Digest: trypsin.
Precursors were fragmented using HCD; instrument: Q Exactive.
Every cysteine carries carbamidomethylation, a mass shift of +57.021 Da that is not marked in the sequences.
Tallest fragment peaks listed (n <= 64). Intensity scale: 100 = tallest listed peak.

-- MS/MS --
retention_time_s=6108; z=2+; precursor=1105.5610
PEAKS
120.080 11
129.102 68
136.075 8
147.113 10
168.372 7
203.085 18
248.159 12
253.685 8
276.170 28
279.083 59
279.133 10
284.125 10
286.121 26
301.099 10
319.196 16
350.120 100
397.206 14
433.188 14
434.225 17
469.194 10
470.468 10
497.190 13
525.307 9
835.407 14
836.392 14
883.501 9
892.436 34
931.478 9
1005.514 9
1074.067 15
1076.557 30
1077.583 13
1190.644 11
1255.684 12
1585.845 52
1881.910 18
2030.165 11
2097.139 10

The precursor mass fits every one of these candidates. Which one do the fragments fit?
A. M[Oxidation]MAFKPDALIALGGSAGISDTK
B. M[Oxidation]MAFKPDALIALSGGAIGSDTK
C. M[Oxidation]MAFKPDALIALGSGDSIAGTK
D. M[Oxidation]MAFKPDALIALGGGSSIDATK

M[Oxidation]MAFKPDALIALGGGSSIDATK, candidate D. Ion types: b and y; matched: 10 for A, 9 for B, 10 for C and 12 for D.

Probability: 90%
Lower-ranked matches: MM[Oxidation]AFKPDALIALGGGSSIDATK | 10%
Peak assignments under the best match: immonium F 120.080; y1-H2O 129.102; y1 147.113; int MA 203.085; y2 248.159; int FK 276.170; b2 279.083; int PDA 284.125; b3-CH4SO 286.121; y3 319.196; b3 350.120; int PDAL 397.206; b4-CH4SO 433.188; y4 434.225; a4 469.194; b4 497.190; y9 835.407; y10 892.436; y11 1005.514; y12 1076.557; y17 1585.845